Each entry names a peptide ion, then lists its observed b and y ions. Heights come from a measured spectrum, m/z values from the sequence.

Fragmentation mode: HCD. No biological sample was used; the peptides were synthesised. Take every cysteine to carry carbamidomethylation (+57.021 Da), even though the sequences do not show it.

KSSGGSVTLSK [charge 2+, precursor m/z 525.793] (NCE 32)
147.113 328 y1
216.134 256 b2
234.145 372 y2
347.229 182 y3
448.277 147 y4
691.398 97 y7
704.357 199 b8
817.441 217 b9
835.452 570 y9
904.473 120 b10
922.484 999 y10

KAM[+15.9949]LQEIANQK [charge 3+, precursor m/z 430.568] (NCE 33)
147.113 95 y1
174.091 46 b3++
195.111 16 y3++
200.139 36 b2
230.629 10 y4++
230.633 10 b4++
275.171 126 y2
287.171 23 y5++
294.662 40 b5++
347.175 225 b3
359.184 17 b6++
389.214 206 y3
460.251 999 y4
460.259 999 b4
572.295 12 b10++
573.336 224 y5
588.317 105 b5
702.378 159 y6
717.360 209 b6

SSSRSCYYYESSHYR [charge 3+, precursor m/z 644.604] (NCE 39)
175.071 75 b2
175.119 700 y1
238.124 145 y3++
281.640 89 y4++
325.156 106 y5++
338.182 385 y2
418.204 178 b4
475.241 267 y3
505.237 111 b5
562.273 254 y4
649.305 999 y5
665.267 655 b6
778.348 884 y6
828.331 712 b7
941.411 618 y7
991.394 443 b8
1104.474 198 y8

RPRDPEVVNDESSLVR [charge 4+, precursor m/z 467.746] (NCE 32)
175.119 147 y1
194.139 10 y3++
205.635 3 b3++
237.655 14 y4++
254.161 16 b2
263.148 125 b4++
274.187 198 y2
281.171 12 y5++
311.675 9 b5++
317.179 4 b8+++
355.193 12 b9+++
376.196 245 b6++
387.271 191 y3
393.535 16 b10+++
410.262 7 b3
425.730 349 b7++
465.560 7 b12+++
474.303 370 y4
475.264 239 b8++
509.762 4 y9++
525.289 157 b4
532.286 372 b9++
561.336 670 y5
589.799 999 b10++
654.321 214 b11++
690.378 49 y6
697.837 15 b12++
741.353 10 b13++
751.385 7 b6
805.405 19 y7
850.453 10 b7
919.448 6 y8

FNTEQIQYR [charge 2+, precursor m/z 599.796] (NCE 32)
175.119 223 y1
262.119 602 b2
290.166 3 y4++
338.182 320 y2
354.195 12 y5++
363.166 118 b3
418.717 3 y6++
466.241 580 y3
469.241 11 y7++
492.209 30 b4
526.262 3 y8++
579.325 609 y4
620.267 20 b5
707.383 866 y5
733.352 8 b6
836.426 575 y6
861.410 3 b7
937.474 999 y7
1051.517 197 y8

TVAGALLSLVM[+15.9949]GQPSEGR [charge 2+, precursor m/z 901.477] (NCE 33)
175.119 47 y1
201.123 177 b2
232.140 175 y2
272.160 47 b3
329.182 60 b4
361.183 26 y3
400.219 176 b5
448.215 40 y4
513.303 186 b6
545.268 999 y5
545.271 999 y10++
626.387 88 b7
673.326 68 y6
701.872 15 y13++
713.419 30 b8
730.348 384 y7
765.901 19 y15++
826.503 19 b9
877.383 328 y8
925.572 21 b10
976.452 485 y9
1089.536 224 y10
1176.568 621 y11
1257.687 12 b13
1289.652 390 y12
1402.736 169 y13
1473.773 31 y14
1530.794 45 y15
1601.832 57 y16

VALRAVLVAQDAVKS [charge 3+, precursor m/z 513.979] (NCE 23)
106.050 108 y1
171.113 171 b2
234.145 404 y2
256.171 19 b5++
260.142 4 y5++
284.197 29 b3
305.705 226 b6++
324.172 212 y6++
333.213 93 y3
359.690 449 y7++
362.247 500 b7++
404.250 171 y4
409.224 319 y8++
411.782 547 b8++
440.298 32 b4
447.300 273 b9++
465.766 74 y9++
511.329 182 b10++
511.335 182 b5
519.277 508 y5
568.843 236 b11++
604.362 282 b12++
610.404 398 b6
628.870 15 y12++
647.336 537 y6
653.896 107 b13++
685.412 249 y13++
717.943 23 b14++
718.373 890 y7
720.930 162 y14++
723.488 999 b7
817.441 268 y8
822.556 464 b8
893.593 142 b9
930.525 56 y9
1021.652 7 b10
1136.679 6 b11
1207.716 29 b12
1306.784 29 b13

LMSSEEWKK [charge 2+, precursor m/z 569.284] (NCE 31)
147.113 311 y1
245.132 128 b2
275.208 42 y2
447.222 53 y7++
461.287 42 y3
512.742 53 y8++
590.330 54 y4
719.372 44 y5
806.404 116 y6
893.436 999 y7
1024.477 224 y8

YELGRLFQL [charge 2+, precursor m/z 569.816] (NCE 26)
132.102 55 y1
260.160 80 y2
293.113 697 b2
366.706 3 b6++
406.197 42 b3
407.229 25 y3
423.763 47 y7++
440.240 21 b7++
488.285 9 y8++
504.269 151 b8++
520.313 3 y4
619.320 50 b5
676.414 20 y5
732.404 90 b6
733.436 367 y6
846.520 999 y7
879.472 307 b7
975.562 168 y8
1007.531 128 b8

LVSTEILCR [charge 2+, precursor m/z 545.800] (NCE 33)
175.119 59 y1
213.160 222 b2
300.192 28 b3
335.150 49 y2
396.208 6 y6++
439.724 5 y7++
448.234 93 y3
530.282 7 b5
561.318 150 y4
643.366 3 b6
690.360 137 y5
791.408 126 y6
878.440 999 y7
977.508 68 y8

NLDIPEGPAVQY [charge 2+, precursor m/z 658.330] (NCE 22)
182.081 186 y1
228.134 362 b2
310.140 194 y2
343.161 443 b3
409.208 39 y3
456.245 388 b4
553.298 31 b5
577.298 44 y5
634.320 81 y6
739.362 17 b7
763.362 18 y7
860.415 999 y8
907.452 121 b9
973.499 25 y9
1006.520 226 b10
1134.579 114 b11

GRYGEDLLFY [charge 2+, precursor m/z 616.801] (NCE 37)
182.081 262 y1
214.130 24 b2
329.150 220 y2
339.646 6 b6++
377.193 7 b3
396.188 22 b7++
434.215 8 b4
563.257 58 b5
678.284 999 b6
791.368 639 b7
904.452 508 b8
1051.521 54 b9

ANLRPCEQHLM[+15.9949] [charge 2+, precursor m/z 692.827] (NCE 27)
166.053 175 y1
186.087 21 b2
279.137 215 y2
416.196 140 y3
455.272 87 b4
485.232 30 b8++
544.255 53 y4
553.762 999 b9++
610.304 629 b10++
841.398 181 b7
930.381 110 y7
969.457 447 b8
1106.516 324 b9
1219.600 39 b10

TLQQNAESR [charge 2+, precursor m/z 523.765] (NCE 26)
175.119 242 y1
215.139 538 b2
416.699 551 y7++
576.274 250 y5
704.332 802 y6
832.391 999 y7